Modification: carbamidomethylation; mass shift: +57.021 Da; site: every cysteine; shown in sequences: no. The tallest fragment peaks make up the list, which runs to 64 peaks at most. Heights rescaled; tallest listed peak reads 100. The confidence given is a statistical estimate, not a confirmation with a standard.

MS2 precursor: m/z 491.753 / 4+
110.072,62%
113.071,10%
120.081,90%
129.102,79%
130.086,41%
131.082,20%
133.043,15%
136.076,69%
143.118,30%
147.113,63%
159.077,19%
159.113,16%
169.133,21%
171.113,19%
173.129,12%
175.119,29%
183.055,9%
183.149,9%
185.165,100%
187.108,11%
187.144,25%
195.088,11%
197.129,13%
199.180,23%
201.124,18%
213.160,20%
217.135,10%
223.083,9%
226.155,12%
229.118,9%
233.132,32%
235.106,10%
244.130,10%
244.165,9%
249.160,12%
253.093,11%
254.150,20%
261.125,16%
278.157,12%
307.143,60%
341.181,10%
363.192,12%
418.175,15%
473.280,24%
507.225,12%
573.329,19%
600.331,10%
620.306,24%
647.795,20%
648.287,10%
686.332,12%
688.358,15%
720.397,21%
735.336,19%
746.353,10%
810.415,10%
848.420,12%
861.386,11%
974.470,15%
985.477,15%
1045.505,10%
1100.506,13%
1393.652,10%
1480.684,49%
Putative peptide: VIGTISVGHDHIDLAECK
Conf.: 0.99
Chemical formula: C84H138N24O28S
Theoretical neutral mass: 1962.9833 Da
Bond coverage: 12 of 17
Order not shown by the fragments: V1-I2, G3-I5, G8-H9, A15-E16
Assignments: 110.07 [Imm-H]; 129.10 [y1-H2O]; 130.09 [y1-NH3]; 133.04 [Imm-C(cam)]; 147.11 [y1]; 185.17 [a2]; 213.16 [b2]; 244.13 [internal-SVG]; 307.14 [y2]; 418.18 [y3-H2O]; 507.23 [y4]; 620.31 [y5]; 647.80 [y11++]; 735.34 [y6]; 848.42 [y7]; 985.48 [y8]; 1100.51 [y9]; 1393.65 [y12]; 1480.68 [y13]

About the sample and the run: Organisms in this study: Spodoptera frugiperda and Trichoplusia ni. Conditions of this sample: strain: Sf21; material: cells; extract: tryptic peptides, high pH reversed-phase prefractionated; method: MaxQuant Andromeda peak list, HCD FTMS. Protein cleavage by trypsin. The peak lists were processed by MaxQuant, which moves fragments of known charge to their 1+ m/z.